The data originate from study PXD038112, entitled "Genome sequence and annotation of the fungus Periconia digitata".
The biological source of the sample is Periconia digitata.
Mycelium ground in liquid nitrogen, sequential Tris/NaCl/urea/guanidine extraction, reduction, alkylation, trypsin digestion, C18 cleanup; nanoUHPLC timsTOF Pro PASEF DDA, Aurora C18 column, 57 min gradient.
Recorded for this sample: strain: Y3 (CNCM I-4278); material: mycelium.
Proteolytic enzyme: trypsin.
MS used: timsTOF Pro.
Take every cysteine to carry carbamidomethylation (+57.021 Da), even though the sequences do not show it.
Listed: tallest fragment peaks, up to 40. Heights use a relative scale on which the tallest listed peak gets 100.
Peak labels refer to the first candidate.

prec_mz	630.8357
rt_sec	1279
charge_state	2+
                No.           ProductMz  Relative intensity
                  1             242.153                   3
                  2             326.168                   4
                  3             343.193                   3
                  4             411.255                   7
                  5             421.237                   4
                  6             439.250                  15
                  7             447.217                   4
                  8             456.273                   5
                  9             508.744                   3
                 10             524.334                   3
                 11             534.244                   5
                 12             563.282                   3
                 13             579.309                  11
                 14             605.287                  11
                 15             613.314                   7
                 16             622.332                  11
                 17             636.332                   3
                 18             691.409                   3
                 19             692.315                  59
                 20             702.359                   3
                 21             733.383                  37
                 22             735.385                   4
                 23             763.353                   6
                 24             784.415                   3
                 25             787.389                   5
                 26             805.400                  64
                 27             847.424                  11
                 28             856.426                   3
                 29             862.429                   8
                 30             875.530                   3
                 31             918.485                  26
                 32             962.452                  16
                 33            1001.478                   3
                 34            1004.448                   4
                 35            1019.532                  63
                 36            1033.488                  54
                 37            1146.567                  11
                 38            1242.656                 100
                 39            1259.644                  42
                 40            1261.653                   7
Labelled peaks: {"y4": 447.217, "y5": 534.244, "y6": 605.287, "y7": 692.315, "y8": 805.400, "y9": 918.485, "y10": 1019.532, "b2": 242.153, "b3": 343.193, "b4": 456.273, "y8-H2O": 787.389, "b3-NH3": 326.168, "b4-NH3": 439.250, "prec-NH3 2+": 622.332}
Match: QITLISASQDGK (99%)
Modifications: none; Chemical formula: C53H93N15O20; Theoretical neutral mass: 1259.6721 Da; Precursor error: -12.1 ppm; Cleavages seen: 7 of 11; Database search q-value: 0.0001; Source protein: Tail specific protease domain-containing protein (PDIGIT_LOCUS2772, A0A9W4U5P7); Residues: 175-186; Protein's organism: Periconia digitata; Residues whose order the peaks leave open: Q1-I2, Q9-K12
Probably mixed in: ILADNPGPSFTK, 2+, precursor 630.33. Ions: y5 579.309, y6 636.332, y7 733.383, y8 847.424, y9 962.452, y10 1033.488, y11 1146.567